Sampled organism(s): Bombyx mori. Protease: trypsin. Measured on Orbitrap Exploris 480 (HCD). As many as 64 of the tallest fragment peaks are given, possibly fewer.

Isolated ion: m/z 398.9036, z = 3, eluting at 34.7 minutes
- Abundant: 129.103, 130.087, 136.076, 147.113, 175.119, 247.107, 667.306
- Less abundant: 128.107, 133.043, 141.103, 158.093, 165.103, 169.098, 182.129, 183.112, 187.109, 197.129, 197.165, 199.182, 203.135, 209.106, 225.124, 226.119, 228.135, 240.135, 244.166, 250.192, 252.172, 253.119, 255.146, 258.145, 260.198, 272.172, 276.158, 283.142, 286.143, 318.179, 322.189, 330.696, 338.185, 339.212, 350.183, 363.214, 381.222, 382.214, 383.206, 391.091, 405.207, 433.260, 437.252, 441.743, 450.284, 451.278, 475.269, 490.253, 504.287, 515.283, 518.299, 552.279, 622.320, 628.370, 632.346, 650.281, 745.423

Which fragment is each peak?
147.113 = y1, 318.179 = y3, 405.207 = y4, 518.299 = y5, 632.346 = y6, 745.423 = y7, 441.743 = y8^2+, 450.284 = b4, 339.212 = b6^2+, 129.103 = y1-H2O, 130.087 = y1-NH3, 433.260 = b4-NH3, 330.696 = b6-NH3^2+, 240.135 = int LSG-H2O, 258.145 = int LSG, 322.189 = int LAH

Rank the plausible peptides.
KLAHLNLSGNK (almost certain)